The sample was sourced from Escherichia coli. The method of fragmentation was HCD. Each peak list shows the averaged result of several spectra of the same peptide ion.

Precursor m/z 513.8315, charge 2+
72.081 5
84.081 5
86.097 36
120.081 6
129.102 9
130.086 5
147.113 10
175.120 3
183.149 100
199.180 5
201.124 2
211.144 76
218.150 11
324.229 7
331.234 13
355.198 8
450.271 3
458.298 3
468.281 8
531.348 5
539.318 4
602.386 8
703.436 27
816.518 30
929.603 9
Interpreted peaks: y1 at 147.113, y2 at 218.150, y3 at 331.234, y5 at 531.348, y6 at 602.386, y7 at 703.436, y8 at 816.518, y9 at 929.603, b2 at 211.144, b3 at 324.229, y1-H2O at 129.102, y1-NH3 at 130.086, y2-NH3 at 201.124, a2 at 183.149, imm K-NH3 at 84.081, imm L/I at 86.097
Top hit: PLITASILAK, 0.99
Modified residues: none; Formula: C48H87N11O13; Calculated mass: 1025.6485 Da; Explained intensity: 88%; From protein: Thymidine phosphorylase (deoA, P07650); Location: 181-190